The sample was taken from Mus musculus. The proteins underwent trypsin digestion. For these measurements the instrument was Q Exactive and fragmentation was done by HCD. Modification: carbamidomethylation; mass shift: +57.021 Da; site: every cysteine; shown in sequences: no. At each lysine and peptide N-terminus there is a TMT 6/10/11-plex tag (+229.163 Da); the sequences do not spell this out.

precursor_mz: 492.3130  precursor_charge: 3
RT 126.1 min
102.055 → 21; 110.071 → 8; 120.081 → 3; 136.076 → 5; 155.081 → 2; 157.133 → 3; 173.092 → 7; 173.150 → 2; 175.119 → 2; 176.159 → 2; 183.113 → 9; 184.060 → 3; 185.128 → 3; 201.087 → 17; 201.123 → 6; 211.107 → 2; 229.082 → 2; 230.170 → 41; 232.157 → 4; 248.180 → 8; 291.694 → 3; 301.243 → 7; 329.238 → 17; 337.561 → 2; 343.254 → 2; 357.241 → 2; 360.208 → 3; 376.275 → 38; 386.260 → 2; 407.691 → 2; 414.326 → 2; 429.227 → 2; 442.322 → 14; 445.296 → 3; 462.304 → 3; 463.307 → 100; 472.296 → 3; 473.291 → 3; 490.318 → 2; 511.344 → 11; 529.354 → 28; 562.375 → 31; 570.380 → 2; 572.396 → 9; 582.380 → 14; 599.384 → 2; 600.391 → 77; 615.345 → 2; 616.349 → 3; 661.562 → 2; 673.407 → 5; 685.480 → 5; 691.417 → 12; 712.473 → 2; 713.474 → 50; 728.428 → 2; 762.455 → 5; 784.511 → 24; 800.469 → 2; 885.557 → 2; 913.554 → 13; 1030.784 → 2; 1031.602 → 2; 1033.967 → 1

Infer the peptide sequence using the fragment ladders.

In neutral form, the 3+ precursor at m/z 492.3130 has a mass of 1473.917 Da.

y-ion ladder, read starting at the C-terminus, from H2O plus a proton (19.018):
y1 376.275: +357.257 = K(+229.16)
y2 463.307: +87.032 = S
y3 562.375: +99.068 = V
y4 691.417: +129.042 = E
y5 762.455: +71.038 = A
Last y -> MH+ (whole peptide): 712.47 = residues left unassigned

b series, N-terminal residue first, counted from a proton (1.007):
b1 329.238: +328.231 = V with the terminal +229.16
b2 442.322: +113.084 = L/I
b3 529.354: +87.032 = S
b4 600.391: +71.037 = A
b5 713.474: +113.083 = L/I
b6 784.511: +71.037 = A
b7 913.554: +129.043 = E
Beyond the last b ion, up to the whole peptide (MH+, less water): 543.36 = residues left unassigned

Match = VISALAEVSK, mass (calc.) = 1473.917 Da. The mass differences alone cannot distinguish L from I.

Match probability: 99%
Explained peaks: 102.055 Imm-E; 157.133 AL-28 internal; 173.092 AE-28 internal; 183.113 IS-18 internal; 185.128 AL internal; 201.087 AE internal; 201.123 IS internal; 230.170 tag ion; 232.157 y2^2; 301.243 a1; 329.238 b1; 376.275 y1; 414.326 a2; 442.322 b2; 445.296 y2-18; 463.307 y2; 511.344 b3-18; 529.354 b3; 562.375 y3; 572.396 a4; 582.380 b4-18; 600.391 b4; 673.407 y4-18; 685.480 a5; 691.417 y4; 713.474 b5; 762.455 y5; 784.511 b6; 885.557 a7; 913.554 b7